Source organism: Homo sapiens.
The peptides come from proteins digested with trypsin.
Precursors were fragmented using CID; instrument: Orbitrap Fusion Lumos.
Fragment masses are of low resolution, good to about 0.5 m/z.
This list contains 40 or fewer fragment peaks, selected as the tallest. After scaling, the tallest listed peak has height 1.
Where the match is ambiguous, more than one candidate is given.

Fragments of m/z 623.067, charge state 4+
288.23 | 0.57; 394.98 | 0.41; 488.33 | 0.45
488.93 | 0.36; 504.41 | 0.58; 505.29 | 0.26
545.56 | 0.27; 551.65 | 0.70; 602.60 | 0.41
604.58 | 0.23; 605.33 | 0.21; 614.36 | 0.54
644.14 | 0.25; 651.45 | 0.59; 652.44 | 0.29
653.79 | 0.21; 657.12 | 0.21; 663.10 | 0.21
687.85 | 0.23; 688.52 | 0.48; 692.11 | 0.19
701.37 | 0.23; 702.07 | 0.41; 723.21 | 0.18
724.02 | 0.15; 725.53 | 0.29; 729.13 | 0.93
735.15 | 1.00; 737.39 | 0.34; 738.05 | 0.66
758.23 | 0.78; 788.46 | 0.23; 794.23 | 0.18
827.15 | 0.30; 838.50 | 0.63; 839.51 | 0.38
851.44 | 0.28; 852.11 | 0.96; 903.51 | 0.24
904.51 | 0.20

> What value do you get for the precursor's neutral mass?
2488.239 Da, which is the difference m/z − 1.00728 multiplied by 4.

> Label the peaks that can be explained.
{"y2 +LR": 288.23, "y4 +SE": 504.41, "y5 +F": 651.45, "y6 +H": 788.46, "y6^2": 394.98, "y7 +D": 903.51, "y11^2": 644.14, "y12^2 +D": 701.37, "y13^2 +L": 758.23, "y14^3 +H": 551.65, "b4": 725.53, "b5 +L": 838.50, "b6^2 +H": 488.33, "b8^2 +LD": 602.60, "b10^2 +GN": 687.85, "b11^2 +V": 737.39, "b12^2 +L": 794.23, "b13^2 +D": 851.44, "y4 M+1": 505.29, "y5 M+1": 652.44, "b5 M+1": 839.51}

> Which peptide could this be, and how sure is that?
(tmt)-TC(cam)FSLHLDGNVLDHFSELR
Conf.: 0.99

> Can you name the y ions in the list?
y2, y4, y5, y6, y7, y11, y12, y13 and y14.